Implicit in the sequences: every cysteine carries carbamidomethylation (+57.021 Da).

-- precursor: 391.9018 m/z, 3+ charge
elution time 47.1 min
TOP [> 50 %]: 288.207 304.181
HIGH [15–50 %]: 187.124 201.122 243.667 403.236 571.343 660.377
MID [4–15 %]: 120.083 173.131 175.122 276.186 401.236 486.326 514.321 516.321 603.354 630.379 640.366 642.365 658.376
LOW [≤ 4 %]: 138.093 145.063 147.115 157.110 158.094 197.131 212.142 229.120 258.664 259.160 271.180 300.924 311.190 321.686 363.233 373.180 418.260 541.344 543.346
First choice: RFPIGSIDIR (prob. 99%)
Molecular formula: C53H88N16O14; Monoisotopic mass: 1172.6666 Da; Error: +14.4 ppm; Matched intensity: 85%; Bond coverage: 8 of 9; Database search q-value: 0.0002; Protein: lipoate--protein ligase (lplJ, A0A1D2LUD1)
Peak assignments:
120.083 imm F
145.063 internal GS
157.110 y1-H2O
158.094 y1-NH3
175.122 y1
201.122 b3²⁺
229.120 internal ID
258.664 y4²⁺
271.180 y2-NH3
276.186 a2
288.207 y2
304.181 b2
321.686 y6-H2O²⁺
373.180 internal GSID
401.236 b3
403.236 y3
486.326 a4
514.321 b4
516.321 y4
543.346 a5
571.343 b5
603.354 y5
630.379 a6
640.366 b6-H2O
642.365 y6-H2O
658.376 b6
660.377 y6

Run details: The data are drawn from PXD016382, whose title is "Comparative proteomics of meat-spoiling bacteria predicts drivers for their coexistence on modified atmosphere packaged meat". Experimental condition: material: bacterial cells; medium: meat simulation medium; time: exponential growth phase. Proteins were proteolysed with trypsin. MS instrument: Q Exactive HF-X | fragmentation: HCD.